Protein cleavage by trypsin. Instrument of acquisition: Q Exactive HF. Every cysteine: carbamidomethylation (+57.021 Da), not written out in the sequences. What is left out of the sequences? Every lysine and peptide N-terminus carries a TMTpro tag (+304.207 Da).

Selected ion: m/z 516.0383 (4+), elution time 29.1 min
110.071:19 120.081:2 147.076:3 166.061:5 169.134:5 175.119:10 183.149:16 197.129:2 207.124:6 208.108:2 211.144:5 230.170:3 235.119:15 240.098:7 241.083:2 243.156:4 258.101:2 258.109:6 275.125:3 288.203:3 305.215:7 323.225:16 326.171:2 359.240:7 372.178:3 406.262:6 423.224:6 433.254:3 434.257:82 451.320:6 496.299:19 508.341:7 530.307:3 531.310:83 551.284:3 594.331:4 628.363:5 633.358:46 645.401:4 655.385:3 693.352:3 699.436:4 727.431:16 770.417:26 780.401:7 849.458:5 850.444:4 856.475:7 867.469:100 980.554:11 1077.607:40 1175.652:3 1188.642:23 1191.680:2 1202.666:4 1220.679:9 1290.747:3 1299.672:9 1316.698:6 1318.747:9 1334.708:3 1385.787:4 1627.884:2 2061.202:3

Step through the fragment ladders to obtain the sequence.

The precursor ion at m/z 516.0383 carries charge 4+, so its neutral mass is 2060.124 Da.

The y ions, taken from the C-terminus, build up from water plus a proton (19.018):
y1 175.119: +156.101 = R
y2 288.203: +113.084 = L/I
y3 359.240: +71.037 = A
y4 496.299: +137.059 = H
y5 633.358: +137.059 = H
y6 770.417: +137.059 = H
y7 867.469: +97.052 = P
y8 980.554: +113.085 = L/I
y9 1077.607: +97.053 = P
y11 1334.708: +257.101 = a gap (could be A + W, or C(+57.02) + P, or E + Q, in either order)
y ion 1627.884: +293.176 = a gap (could be H + R, in either order)
Spacing between the final y ion and MH+: 433.25 = E with the terminal +304.21

b ions read from the N-terminal end; the starting point is a proton (1.007):
b1 434.257: +433.250 = E with the terminal +304.21
b2 531.310: +97.053 = P
b3 628.363: +97.053 = P
b4 727.431: +99.068 = V
b5 856.475: +129.044 = E

Across the two ladders, b 856.475 to the complement of y 1077.607: 128.06 = Q

The matching peptide is EPPVEQPLPHHHALR; 2060.124 Da is its calculated mass. Telling L from I takes more than these masses.

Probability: 0.99
Peak identities: {"867.469": "y7", "531.310": "b2", "434.257": "b1", "633.358": "y5", "1077.607": "y9", "770.417": "y6", "1188.642": "y10-17", "496.299": "y4", "110.071": "imm. H", "727.431": "b4", "183.149": "internal PL-28", "235.119": "internal PH", "980.554": "y8", "175.119": "y1", "305.215": "intact tag", "240.098": "internal EQ-18", "856.475": "b5", "359.240": "y3", "207.124": "internal PH-28", "258.109": "internal EQ", "1316.698": "y11-18", "406.262": "a1", "423.224": "internal PPVE", "628.363": "b3", "211.144": "internal PL", "169.134": "internal PV-28", "699.436": "a4", "850.444": "y7-17", "275.125": "internal HH", "551.284": "internal PPVEQ", "1334.708": "y11", "372.178": "internal PHH", "288.203": "y2", "197.129": "internal PV", "1627.884": "y14", "326.171": "internal PVE"}